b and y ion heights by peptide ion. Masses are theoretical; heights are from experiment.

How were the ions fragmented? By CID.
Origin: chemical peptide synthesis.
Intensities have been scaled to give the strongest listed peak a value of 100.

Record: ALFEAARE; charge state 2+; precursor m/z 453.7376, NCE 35
148.0604 7 y1
185.1284 30 b2
288.1428 3 y5²⁺
304.1616 12 y2
332.1969 18 b3
361.6770 93 y6²⁺
375.1987 28 y3
380.2110 13 b7²⁺
418.2191 6 y7²⁺
446.2358 31 y4
461.2395 6 b4
532.2766 15 b5
575.2784 35 y5
603.3137 10 b6
722.3468 100 y6
759.4148 27 b7

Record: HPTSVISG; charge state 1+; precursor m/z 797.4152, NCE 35
235.1190 55 b2
276.1554 9 y3
336.1666 4 b3
375.2238 10 y4
423.1987 4 b4
462.2558 3 y5
522.2671 40 b5
563.3035 54 y6
635.3511 100 b6
660.3563 95 y7
722.3832 49 b7

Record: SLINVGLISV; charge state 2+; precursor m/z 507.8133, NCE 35
201.1234 12 b2
205.1183 36 y2
314.2074 12 b3
318.2024 20 y3
428.2504 28 b4
431.2864 8 y4
488.3079 100 y5
527.3188 88 b5
584.3402 8 b6
587.3763 28 y6
697.4243 44 b7
701.4192 28 y7
810.5084 60 b8
897.5404 16 b9

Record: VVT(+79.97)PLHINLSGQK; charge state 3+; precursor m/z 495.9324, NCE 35
199.1441 13 b2
364.1806 2 b6²⁺
380.1581 7 b3
419.2249 2 y4
448.7511 9 y8²⁺
477.2109 4 b4
477.7440 5 b8²⁺
505.2931 5 y9²⁺
532.3090 2 y5
553.8195 31 y10²⁺
644.3265 100 y11²⁺
646.3519 4 y6
693.8607 27 y12²⁺
727.3539 1 b6
759.4359 3 y7
896.4948 2 y8

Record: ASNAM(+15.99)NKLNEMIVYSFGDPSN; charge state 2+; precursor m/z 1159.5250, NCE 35
344.1565 9 b4
489.1940 10 y5
491.1919 41 b5
545.2533 3 b10²⁺
605.2348 4 b6
610.7736 2 b11²⁺
636.2624 6 y6
667.3156 7 b12²⁺
716.8498 27 b13²⁺
733.3298 39 b7
798.3815 3 b14²⁺
841.8975 31 b15²⁺
846.4138 29 b8
857.4113 22 y15²⁺
886.3577 8 y8
914.4327 73 y16²⁺
915.4317 32 b16²⁺
960.4567 4 b9
985.4261 26 y9
987.9504 26 y17²⁺
1001.4559 8 b18²⁺
1023.4690 6 y18²⁺
1049.9823 6 b19²⁺
1080.4905 6 y19²⁺
1089.4994 27 b10
1093.4983 11 b20²⁺
1098.5103 34 y10
1124.0065 10 y20²⁺
1220.5398 1 b11
1229.5507 93 y11
1333.6239 6 b12
1358.5933 3 y12
1472.6362 58 y13
1585.7203 100 y14
1595.7556 1 b14
1682.7876 27 b15
1713.8153 2 y15
1827.8582 90 y16
1829.8561 45 b16

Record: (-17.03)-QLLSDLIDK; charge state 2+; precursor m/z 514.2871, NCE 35
147.1128 2 y1
225.1234 3 b2
244.6576 7 y4²⁺
262.1397 64 y2
302.1711 3 y5²⁺
338.2074 25 b3
375.2238 31 y3
402.2291 28 y7²⁺
425.2395 27 b4
458.7711 8 y8²⁺
488.3079 19 y4
540.2664 15 b5
603.3348 33 y5
653.3505 38 b6
690.3668 51 y6
766.4345 100 b7
803.4509 3 y7
881.4615 11 b8

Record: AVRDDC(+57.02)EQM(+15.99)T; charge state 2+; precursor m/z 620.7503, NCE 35
267.1009 7 y2
327.2139 6 b3
395.1595 6 y3
423.6742 4 b7²⁺
442.2408 2 b4
487.7035 9 b8²⁺
524.2021 5 y4
535.6975 2 y8²⁺
557.2678 11 b5
561.2211 100 b9²⁺
585.2317 3 y9²⁺
684.2327 2 y5
717.2985 11 b6
846.3411 16 b7
914.2866 8 y7
974.3996 34 b8
1070.3877 5 y8
1121.4351 2 b9

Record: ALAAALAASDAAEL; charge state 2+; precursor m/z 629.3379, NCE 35
185.1284 2 b2
256.1656 4 b3
261.1445 9 y2
327.2027 7 b4
332.1816 7 y3
398.2398 20 b5
403.2187 4 y4
511.3239 100 b6
518.2457 20 y5
582.3610 96 b7
605.2777 72 y6
653.3981 59 b8
676.3148 72 y7
740.4301 24 b9
747.3519 76 y8
855.4570 11 b10
860.4360 20 y9
926.4942 33 b11
931.4731 13 y10
997.5313 57 b12
1002.5102 9 y11
1126.5739 100 b13

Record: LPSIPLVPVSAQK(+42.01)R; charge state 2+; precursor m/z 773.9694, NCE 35
298.1761 6 b3
411.2602 10 b4
463.7745 1 y8²⁺
520.3166 9 y9²⁺
568.8430 10 y10²⁺
621.3970 2 b6
625.3850 2 y11²⁺
631.3522 4 y5
717.4274 5 y13²⁺
720.4655 15 b7
827.4734 69 y7
916.5866 2 b9
926.5418 7 y8
1039.6259 3 y9
1136.6786 100 y10
1336.7947 3 y12

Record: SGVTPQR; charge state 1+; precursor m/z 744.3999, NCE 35
244.1292 25 b3
345.1768 16 b4
400.2303 100 y3
442.2296 6 b5
501.2780 25 y4
570.2882 12 b6
600.3464 16 y5
657.3679 16 y6

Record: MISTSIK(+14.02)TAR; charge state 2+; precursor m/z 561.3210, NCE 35
175.1190 5 y1
245.1318 14 b2
246.1561 5 y2
301.7029 3 y5²⁺
332.1638 6 b3
345.2189 6 y6²⁺
347.2037 14 y3
388.2227 2 b7²⁺
395.7427 17 y7²⁺
433.2115 2 b4
438.7466 2 b8²⁺
439.2587 100 y8²⁺
489.3144 18 y4
495.8008 32 y9²⁺
520.2435 7 b5
602.3984 15 y5
633.3276 2 b6
689.4304 19 y6
775.4382 1 b7
790.4781 14 y7
876.4859 2 b8
877.5101 84 y8
947.5230 11 b9
990.5942 7 y9